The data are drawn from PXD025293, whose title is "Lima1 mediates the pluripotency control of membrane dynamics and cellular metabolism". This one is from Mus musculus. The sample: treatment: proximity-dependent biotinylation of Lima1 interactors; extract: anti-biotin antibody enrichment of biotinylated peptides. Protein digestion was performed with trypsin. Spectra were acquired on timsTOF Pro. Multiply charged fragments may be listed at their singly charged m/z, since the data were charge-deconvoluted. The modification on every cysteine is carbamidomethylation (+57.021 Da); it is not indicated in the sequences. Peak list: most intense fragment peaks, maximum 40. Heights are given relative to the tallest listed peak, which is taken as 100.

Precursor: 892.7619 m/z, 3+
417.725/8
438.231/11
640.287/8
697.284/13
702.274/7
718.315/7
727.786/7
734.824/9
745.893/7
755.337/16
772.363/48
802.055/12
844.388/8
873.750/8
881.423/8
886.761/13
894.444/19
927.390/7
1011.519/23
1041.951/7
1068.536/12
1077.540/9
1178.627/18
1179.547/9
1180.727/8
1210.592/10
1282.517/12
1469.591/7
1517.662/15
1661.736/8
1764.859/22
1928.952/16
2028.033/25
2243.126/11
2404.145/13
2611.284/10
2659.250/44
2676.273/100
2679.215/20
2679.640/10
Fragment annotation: precursor = 2676.273, y17 = 2028.033, y15-NH3 = 1764.859, y16 = 1928.952, precursor-H2O^3 = 886.761, y19 = 2243.126
Putative peptide: WSCSQVFEGHTHYVM[+15.9949]QIVINPK [60%]
Measured neutral mass: 2675.264 Da